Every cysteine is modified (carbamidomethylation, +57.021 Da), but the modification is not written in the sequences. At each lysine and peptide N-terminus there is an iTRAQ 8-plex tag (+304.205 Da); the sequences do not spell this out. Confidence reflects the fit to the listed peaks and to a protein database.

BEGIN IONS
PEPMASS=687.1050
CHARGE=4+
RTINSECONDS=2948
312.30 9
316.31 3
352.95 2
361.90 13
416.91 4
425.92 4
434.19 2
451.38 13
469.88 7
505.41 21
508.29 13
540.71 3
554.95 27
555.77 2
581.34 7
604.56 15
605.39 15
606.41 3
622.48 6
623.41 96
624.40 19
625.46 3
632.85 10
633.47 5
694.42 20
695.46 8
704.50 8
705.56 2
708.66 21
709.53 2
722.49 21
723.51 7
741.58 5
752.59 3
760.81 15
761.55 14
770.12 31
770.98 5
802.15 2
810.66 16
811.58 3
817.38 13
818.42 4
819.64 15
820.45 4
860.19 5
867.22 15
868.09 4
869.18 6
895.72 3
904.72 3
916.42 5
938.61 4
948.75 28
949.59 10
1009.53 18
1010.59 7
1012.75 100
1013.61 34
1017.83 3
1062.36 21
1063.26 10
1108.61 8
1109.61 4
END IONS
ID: EM(ox)IPFAVVGSDHEYQVN(deam)GK - 98%
Modified residues: oxidation on M2 and deamidation on N17; Molecular formula: C108[13C]14H189N29[15N]2O38S; Monoisotopic mass: 2744.3941 Da; Matched intensity: 79%; Bond coverage: 13 of 18; Measured neutral mass: 2744.391 Da; Residues whose order the peaks leave open: E1-M2, P4-F5, S10-E13
Marked peaks:
y3++: 312.30
y4++: 361.90
y5++: 425.92
y1: 451.38
b6++: 505.41
y2: 508.29
b7++: 554.95
b2: 581.34
b8++: 604.56
y3-H2O: 605.39
y3: 623.41
y3 isotope: 624.40
b9++: 632.85
b3: 694.42
b3 isotope: 695.46
y4-H2O: 704.50
y4-H2O isotope: 705.56
y4: 722.49
y4 isotope: 723.51
y10++: 741.58
y11++: 770.12
y12-H2O++: 810.66
y12++: 819.64
b13++: 867.22
y13++: 869.18
y14++: 904.72
b5: 938.61
b14++: 948.75
b6: 1009.53
b6 isotope: 1010.59
b15++: 1012.75
y6: 1013.61
b16++: 1062.36
b7: 1108.61
b7 isotope: 1109.61

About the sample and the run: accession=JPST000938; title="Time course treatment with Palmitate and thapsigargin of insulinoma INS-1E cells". Sample: Rattus rattus. Conditions of this sample: material: INS-1E insulinoma cells; strain: INS-1E. The proteins were cleaved with trypsin. The mass spectrometer used was LTQ Orbitrap Velos, with CID as the fragmentation method. Fragments were measured at unit resolution, so match them within 0.5 m/z.